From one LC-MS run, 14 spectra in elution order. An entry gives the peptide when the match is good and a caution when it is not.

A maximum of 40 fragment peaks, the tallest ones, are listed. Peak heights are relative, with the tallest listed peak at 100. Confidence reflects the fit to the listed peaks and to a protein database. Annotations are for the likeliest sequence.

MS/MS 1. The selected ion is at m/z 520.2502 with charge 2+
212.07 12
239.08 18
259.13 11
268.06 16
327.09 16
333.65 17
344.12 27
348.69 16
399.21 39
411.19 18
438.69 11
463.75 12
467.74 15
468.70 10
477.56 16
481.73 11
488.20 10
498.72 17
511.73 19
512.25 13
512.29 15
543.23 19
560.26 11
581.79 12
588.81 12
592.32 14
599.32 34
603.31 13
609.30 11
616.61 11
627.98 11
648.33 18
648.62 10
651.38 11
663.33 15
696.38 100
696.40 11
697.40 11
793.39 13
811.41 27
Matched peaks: 696.38 is y6; 399.21 is y3; 599.32 is y5; 344.12 is b3; 811.41 is y7; 511.73 is p-NH3^2+; 348.69 is y6^2+; 327.09 is b3-NH3; 512.29 is y4; 793.39 is y7-H2O; 212.07 is b2-NH3
Best match: NNDPSLSHR 95%
PTMs: none
Chemical formula: C41H66N16O16
Monoisotopic mass: 1038.4843 Da
Precursor error: +1.5 ppm

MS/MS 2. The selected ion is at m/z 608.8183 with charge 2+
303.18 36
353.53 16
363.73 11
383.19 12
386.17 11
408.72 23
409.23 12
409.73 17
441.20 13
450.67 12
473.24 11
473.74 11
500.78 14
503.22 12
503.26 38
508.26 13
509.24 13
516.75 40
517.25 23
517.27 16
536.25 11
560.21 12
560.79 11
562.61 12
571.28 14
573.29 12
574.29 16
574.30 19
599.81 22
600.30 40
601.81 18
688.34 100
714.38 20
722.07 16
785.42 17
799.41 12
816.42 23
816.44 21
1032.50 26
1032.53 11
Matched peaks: 688.34 is y6; 600.30 is p-NH3^2+; 516.75 is y9^2+; 503.26 is y4; 303.18 is y2; 1032.50 is y9; 408.72 is y7^2+; 599.81 is p-H2O^2+; 816.44 is y7; 714.38 is b7; 574.30 is y5; 785.42 is b8; 573.29 is y10^2+; 799.41 is y7-NH3; 383.19 is b4-H2O; 473.74 is y8^2+ iso1; 386.17 is internal NAAE; 473.24 is y8^2+
Best match: AISEKNAAEQR 99%
PTMs: none
Chemical formula: C49H85N17O19
Monoisotopic mass: 1215.6208 Da
Precursor error: +1.1 ppm

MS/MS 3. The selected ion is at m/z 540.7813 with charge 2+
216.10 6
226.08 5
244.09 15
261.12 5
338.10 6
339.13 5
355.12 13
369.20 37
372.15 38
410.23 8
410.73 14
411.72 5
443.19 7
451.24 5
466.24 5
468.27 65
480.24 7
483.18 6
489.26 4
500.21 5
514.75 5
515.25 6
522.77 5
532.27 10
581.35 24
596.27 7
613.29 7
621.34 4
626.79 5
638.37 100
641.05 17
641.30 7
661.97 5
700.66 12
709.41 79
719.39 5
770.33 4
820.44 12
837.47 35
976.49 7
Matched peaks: 638.37 is y6; 709.41 is y7; 468.27 is y4; 372.15 is b3; 369.20 is y3; 837.47 is y8; 581.35 is y5; 244.09 is b2; 355.12 is b3-NH3; 820.44 is y8-NH3; 443.19 is b4; 613.29 is b6; 596.27 is b6-NH3; 483.18 is b5-NH3; 216.10 is a2; 451.24 is y4-NH3; 226.08 is b2-H2O; 621.34 is y6-NH3
Best match: NEQAGIVGHR 99%
PTMs: none
Chemical formula: C44H73N17O15
Monoisotopic mass: 1079.5472 Da
Precursor error: +0.8 ppm

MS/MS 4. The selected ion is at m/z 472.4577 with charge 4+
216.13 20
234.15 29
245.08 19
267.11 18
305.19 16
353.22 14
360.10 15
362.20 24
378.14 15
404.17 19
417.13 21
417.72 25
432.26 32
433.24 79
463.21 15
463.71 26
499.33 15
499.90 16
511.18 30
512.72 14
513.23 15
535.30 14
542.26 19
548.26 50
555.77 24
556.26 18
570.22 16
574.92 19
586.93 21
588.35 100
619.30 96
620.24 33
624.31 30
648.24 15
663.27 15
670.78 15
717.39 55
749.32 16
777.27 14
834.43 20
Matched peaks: 619.30 is y7; 433.24 is y5; 548.26 is y6; 624.31 is y12^2+; 511.18 is internal DEEH; 234.15 is y2; 417.72 is y9^2+; 362.20 is y4; 555.77 is y11^2+; 834.43 is y9; 216.13 is y2-H2O; 404.17 is internal EHH; 245.08 is b2; 267.11 is internal EH; 305.19 is y3; 777.27 is b6
Best match: (+42.01)-SDEEHHFESKADAGASK 99%
PTMs: acetylation on the N-terminus
Chemical formula: C78H115N23O32
Monoisotopic mass: 1885.8078 Da
Precursor error: -3.3 ppm

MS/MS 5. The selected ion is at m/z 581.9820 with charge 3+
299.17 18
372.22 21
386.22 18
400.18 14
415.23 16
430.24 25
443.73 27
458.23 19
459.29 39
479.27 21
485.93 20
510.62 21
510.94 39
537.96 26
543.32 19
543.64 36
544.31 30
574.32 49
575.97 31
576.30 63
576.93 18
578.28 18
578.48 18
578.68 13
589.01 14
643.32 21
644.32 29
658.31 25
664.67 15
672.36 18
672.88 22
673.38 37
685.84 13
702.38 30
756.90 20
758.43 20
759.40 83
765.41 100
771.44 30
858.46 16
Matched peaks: 765.41 is y14^2+; 759.40 is y7; 576.30 is p-NH3^3+; 574.32 is y5; 459.29 is y4; 543.64 is y15^3+; 575.97 is p-H2O^3+; 702.38 is y6; 443.73 is b8^2+; 672.88 is y12^2+; 643.32 is b12^2+; 756.90 is y14-NH3^2+; 858.46 is y8; 415.23 is internal GQKT; 400.18 is b4
Best match: DVGQKTKEVGQDIQAK 90%
PTMs: none
Chemical formula: C73H126N22O27
Monoisotopic mass: 1742.9163 Da
Precursor error: +4.5 ppm

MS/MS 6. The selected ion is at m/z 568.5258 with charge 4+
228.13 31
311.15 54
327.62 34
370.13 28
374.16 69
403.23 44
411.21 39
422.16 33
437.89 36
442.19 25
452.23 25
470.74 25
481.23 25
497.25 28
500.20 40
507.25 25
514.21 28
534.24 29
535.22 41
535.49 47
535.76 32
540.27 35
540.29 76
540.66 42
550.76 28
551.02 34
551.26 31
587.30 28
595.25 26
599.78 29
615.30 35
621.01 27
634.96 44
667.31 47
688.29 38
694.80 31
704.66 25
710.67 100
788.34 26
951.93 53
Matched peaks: 540.29 is y4; 403.23 is y3; 437.89 is y11^3+; 551.02 is y21^4+ iso1; 551.26 is y21^4+ iso2; 599.78 is y10^2+; 550.76 is y21^4+; 470.74 is y8^2+
Best match: AAAGVDHSGGHLEEEGTIHVER 60%; else another sequence or form 40%

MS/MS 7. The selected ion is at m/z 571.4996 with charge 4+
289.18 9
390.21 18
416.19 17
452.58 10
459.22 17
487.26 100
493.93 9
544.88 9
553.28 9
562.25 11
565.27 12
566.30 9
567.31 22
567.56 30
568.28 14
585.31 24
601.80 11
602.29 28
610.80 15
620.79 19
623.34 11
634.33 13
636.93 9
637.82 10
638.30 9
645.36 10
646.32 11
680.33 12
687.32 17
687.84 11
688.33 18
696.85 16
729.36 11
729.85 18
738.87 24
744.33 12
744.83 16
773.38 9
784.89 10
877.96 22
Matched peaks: 487.26 is y4; 620.79 is y10-NH3^2+; 390.21 is y3; 416.19 is b4-H2O; 744.83 is y12^2+ iso1; 634.33 is y5; 565.27 is y9^2+; 744.33 is y12^2+
Best match: QTFGM(+15.99)TNDDQDKDHFPTNR 90%
PTMs: oxidation on M5
Chemical formula: C94H139N29O36S
Monoisotopic mass: 2281.9658 Da
Precursor error: +1.5 ppm

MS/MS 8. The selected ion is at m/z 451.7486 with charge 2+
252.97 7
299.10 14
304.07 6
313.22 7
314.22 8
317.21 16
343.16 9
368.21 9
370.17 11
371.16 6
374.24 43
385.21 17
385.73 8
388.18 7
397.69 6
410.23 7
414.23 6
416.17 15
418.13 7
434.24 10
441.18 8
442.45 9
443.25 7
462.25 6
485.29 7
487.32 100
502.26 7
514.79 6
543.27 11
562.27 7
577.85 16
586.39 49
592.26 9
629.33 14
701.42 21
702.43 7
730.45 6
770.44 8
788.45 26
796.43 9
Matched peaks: 487.32 is y5; 586.39 is y6; 374.24 is y4; 788.45 is y8; 701.42 is y7; 385.21 is internal DVLG; 317.21 is y3; 416.17 is b5; 299.10 is b4-H2O; 385.73 is y8-H2O^2+; 770.44 is y8-H2O; 388.18 is a5; 414.23 is y9-H2O^2+
Best match: GGSDVLGAVK 99%
PTMs: none
Chemical formula: C38H67N11O14
Monoisotopic mass: 901.4869 Da
Precursor error: -4.7 ppm

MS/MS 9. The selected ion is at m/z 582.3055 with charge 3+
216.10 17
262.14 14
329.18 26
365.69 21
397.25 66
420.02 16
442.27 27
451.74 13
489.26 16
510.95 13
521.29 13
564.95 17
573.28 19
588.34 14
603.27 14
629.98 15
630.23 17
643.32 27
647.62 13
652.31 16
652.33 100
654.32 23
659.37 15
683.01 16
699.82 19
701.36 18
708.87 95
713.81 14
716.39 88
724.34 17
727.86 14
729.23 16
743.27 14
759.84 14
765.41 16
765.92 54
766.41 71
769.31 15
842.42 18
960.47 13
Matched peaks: 652.33 is y12^2+; 708.87 is y13^2+; 716.39 is y7; 643.32 is y12-H2O^2+; 442.27 is b4; 329.18 is b3; 216.10 is b2; 489.26 is y4; 765.41 is y14^2+; 659.37 is y6; 262.14 is y2
Best match: TNLLSKEDQGGIQVDK 90%
PTMs: none
Chemical formula: C73H125N21O28
Monoisotopic mass: 1743.9003 Da
Precursor error: -3.2 ppm

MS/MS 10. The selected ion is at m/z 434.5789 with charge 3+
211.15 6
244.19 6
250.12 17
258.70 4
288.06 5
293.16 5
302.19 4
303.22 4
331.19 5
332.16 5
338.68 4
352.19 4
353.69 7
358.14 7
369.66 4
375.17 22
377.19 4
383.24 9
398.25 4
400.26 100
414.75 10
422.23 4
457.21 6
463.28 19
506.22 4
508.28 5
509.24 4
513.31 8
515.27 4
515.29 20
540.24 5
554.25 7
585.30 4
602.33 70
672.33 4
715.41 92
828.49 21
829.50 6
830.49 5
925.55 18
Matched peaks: 400.26 is y3; 715.41 is y6; 602.33 is y5; 375.17 is internal NYP; 828.49 is y7; 515.29 is y4; 463.28 is y8^2+; 925.55 is y8; 414.75 is y7^2+; 383.24 is y3-NH3; 211.15 is internal PI; 457.21 is b4-NH3; 293.16 is y5-NH3^2+; 585.30 is y5-NH3; 303.22 is y2; 377.19 is b3
Best match: VNYPIISDPKR 99%
PTMs: none
Chemical formula: C59H96N16O17
Monoisotopic mass: 1300.7139 Da
Precursor error: +0.7 ppm

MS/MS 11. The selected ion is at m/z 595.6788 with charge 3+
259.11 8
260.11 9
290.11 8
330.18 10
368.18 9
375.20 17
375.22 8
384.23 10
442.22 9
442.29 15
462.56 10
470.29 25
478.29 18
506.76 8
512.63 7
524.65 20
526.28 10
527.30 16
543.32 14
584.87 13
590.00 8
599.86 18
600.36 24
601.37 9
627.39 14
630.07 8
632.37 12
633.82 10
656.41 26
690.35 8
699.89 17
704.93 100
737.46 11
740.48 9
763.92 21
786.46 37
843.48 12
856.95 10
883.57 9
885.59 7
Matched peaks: 704.93 is y12^2+; 786.46 is y13^2+; 656.41 is y11^2+; 470.29 is y12^3+; 600.36 is y10^2+ iso1; 524.65 is y13^3+; 599.86 is y10^2+; 442.29 is y7^2+; 543.32 is y9^2+; 843.48 is y14^2+; 737.46 is internal PKREII; 526.28 is internal PIISD; 883.57 is y7; 590.00 is p-NH3^3+
Best match: VNYPIISDPKREIIK 99%
PTMs: none
Chemical formula: C82H137N21O23
Monoisotopic mass: 1784.0196 Da
Precursor error: -2.8 ppm

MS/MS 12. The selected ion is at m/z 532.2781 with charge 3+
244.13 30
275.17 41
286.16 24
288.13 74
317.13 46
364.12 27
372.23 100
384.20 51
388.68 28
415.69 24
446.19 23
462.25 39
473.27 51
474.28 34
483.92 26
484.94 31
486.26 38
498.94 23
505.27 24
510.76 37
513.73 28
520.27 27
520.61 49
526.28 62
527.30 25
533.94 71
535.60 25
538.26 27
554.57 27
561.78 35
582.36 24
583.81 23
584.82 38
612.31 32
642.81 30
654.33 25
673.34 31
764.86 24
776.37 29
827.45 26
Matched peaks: 372.23 is y4; 288.13 is a2; 526.28 is p-H2O^3+; 473.27 is y5; 275.17 is y3; 462.25 is y9^2+; 486.26 is internal KDIE; 510.76 is y10-H2O^2+; 561.78 is b9^2+; 612.31 is b10^2+; 654.33 is b5-H2O; 583.81 is y11^2+
Best match: EWIKDIEAHTPGAK 90%
PTMs: none
Chemical formula: C72H111N19O22
Monoisotopic mass: 1593.8151 Da
Precursor error: -1.7 ppm

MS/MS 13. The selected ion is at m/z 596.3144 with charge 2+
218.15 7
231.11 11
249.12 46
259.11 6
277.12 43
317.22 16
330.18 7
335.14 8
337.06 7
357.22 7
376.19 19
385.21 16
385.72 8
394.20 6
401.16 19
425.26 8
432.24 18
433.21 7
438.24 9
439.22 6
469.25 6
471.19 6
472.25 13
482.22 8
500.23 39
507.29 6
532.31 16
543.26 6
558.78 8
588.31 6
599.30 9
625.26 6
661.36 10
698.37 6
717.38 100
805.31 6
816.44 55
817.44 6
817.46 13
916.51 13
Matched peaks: 717.38 is y7; 816.44 is y8; 249.12 is a2; 277.12 is b2; 376.19 is b3; 401.16 is internal GEVD; 432.24 is y4; 317.22 is y3; 385.21 is internal VVGE; 218.15 is y2; 259.11 is b2-H2O
Best match: EFVVGEVDVAK 95%
PTMs: none
Chemical formula: C54H86N12O18
Monoisotopic mass: 1190.6183 Da
Precursor error: -3.4 ppm

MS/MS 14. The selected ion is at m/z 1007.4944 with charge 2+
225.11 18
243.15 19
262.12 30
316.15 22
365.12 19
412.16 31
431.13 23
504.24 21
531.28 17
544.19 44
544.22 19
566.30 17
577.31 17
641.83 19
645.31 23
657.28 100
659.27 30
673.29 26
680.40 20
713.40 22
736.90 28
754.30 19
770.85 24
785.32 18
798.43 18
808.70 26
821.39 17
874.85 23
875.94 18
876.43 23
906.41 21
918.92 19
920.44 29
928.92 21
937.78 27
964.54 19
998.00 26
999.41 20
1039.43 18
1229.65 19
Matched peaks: 657.28 is b6; 544.19 is b5; 920.44 is y9; 1229.65 is y12; 785.32 is b7; 821.39 is y8
Best match: (+42.01)-ADAEDIQPLVVDNGTGMVK 90%
PTMs: acetylation on the N-terminus
Chemical formula: C85H140N22O32S
Monoisotopic mass: 2012.9725 Da
Precursor error: +0.9 ppm

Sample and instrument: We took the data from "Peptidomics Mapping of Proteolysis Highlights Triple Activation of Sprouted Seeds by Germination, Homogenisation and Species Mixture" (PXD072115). The study examines how germination, homogenisation of sprouts and co-incubation of homogenates from different species enhance proteolysis of seed proteins. Peptides released from chickpea, lentil, mung bean and broccoli were profiled in soaked seeds, sprouted seeds, and homogenised sprouts incubated alone or mixed with other species. MS instrument: timsTOF Pro.